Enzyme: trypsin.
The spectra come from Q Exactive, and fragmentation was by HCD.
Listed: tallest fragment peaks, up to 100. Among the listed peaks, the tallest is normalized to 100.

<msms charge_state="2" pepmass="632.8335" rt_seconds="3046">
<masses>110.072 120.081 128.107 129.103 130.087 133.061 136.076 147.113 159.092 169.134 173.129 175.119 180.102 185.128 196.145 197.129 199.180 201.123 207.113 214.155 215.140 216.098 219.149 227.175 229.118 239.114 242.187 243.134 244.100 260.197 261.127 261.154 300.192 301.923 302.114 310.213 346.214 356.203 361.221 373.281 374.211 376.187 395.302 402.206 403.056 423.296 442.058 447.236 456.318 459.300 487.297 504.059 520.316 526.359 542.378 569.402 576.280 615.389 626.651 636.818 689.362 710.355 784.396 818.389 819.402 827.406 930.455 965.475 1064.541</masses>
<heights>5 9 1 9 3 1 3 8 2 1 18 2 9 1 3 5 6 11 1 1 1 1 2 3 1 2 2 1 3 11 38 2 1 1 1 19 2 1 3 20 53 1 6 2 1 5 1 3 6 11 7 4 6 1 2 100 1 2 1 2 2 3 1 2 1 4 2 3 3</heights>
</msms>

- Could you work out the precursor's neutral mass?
  First m/z − 1.00728, then × 2: 1263.652 Da.

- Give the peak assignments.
  * 173.129 = a2
* 201.123 = b2
* 120.081 = Imm-F
* 129.103 = y1-H2O
* 147.113 = y1
* 965.475 = y7
* 447.236 = y3
* 1064.541 = y8
* 130.087 = y1-NH3
* 689.362 = y5
* 159.092 = Imm-W
* 261.154 = y2
* 576.280 = y4
* 300.192 = b3

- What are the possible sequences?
  TVVFELEWNK (0.99)